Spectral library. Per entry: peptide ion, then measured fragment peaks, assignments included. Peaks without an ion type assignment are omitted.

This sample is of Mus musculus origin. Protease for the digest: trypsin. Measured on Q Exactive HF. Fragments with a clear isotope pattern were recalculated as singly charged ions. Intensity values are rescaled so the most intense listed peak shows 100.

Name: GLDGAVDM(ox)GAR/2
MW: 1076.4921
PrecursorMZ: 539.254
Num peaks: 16
143.12 100 a2
171.11 75 b2
173.06 3 internal-DG
175.12 10 y1
244.09 5 internal-DGA
286.14 3 b3
386.22 8 y4-CH4SO
450.21 5 y4
501.24 4 y5-CH4SO
565.24 22 y5
600.31 12 y6-CH4SO
664.31 24 y6
728.37 13 y8-CH4SO
792.37 12 y8
843.40 23 y9-CH4SO
907.40 21 y9
Confidence: secure

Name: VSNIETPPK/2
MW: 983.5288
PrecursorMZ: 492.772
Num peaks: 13
102.06 11 immonium E
129.10 95 y1-H2O
147.11 45 y1
159.11 51 a2
169.10 10 b2-H2O
187.11 36 b2
226.16 11 y2-H2O
244.17 46 y2
341.22 100 y3
571.31 24 y5
684.39 16 y6
798.43 19 y7
885.47 31 y8
Confidence: secure

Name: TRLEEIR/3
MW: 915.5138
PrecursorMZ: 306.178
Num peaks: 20
102.06 30 immonium E
112.09 9 immonium R-NH3
144.61 3 y2++
157.11 6 y1-H2O
158.09 29 y1-NH3
175.12 100 y1
240.15 11 b2-H2O
241.13 71 b2-NH3
258.16 70 b2
288.20 85 y2
343.25 11 a3
371.24 30 b3
417.25 47 y3
472.29 4 a4
482.27 6 b4-H2O
500.28 17 b4
528.28 29 y4-H2O
546.29 13 y4
797.47 34 y6-H2O
815.48 22 y6
Confidence: secure

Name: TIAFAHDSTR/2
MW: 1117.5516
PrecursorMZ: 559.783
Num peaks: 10
112.09 8 immonium R-NH3
158.09 5 y1-NH3
175.12 18 y1
187.14 100 a2
215.14 38 b2
363.20 6 y3
452.72 26 y8++
615.29 11 y5
833.39 8 y7
904.43 45 y8
Confidence: secure

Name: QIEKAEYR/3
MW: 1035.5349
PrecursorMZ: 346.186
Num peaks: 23
102.06 28 immonium E
112.09 3 immonium R-NH3
136.08 15 immonium Y
158.09 11 y1-NH3
173.09 2 internal-AE-CO
175.12 41 y1
201.09 5 internal-AE
214.16 5 a2
224.14 27 b2-H2O
276.66 9 b5-H2O++
293.11 3 internal-EY
321.16 11 y2-NH3
333.68 16 y5++
338.18 100 y2
353.18 15 b3-H2O
398.20 3 y6++
449.22 19 y3-H2O
467.23 50 y3
520.25 11 y4-H2O
538.26 97 y4
553.30 3 b5-NH3
666.36 6 y5
777.39 39 y6-H2O
Confidence: secure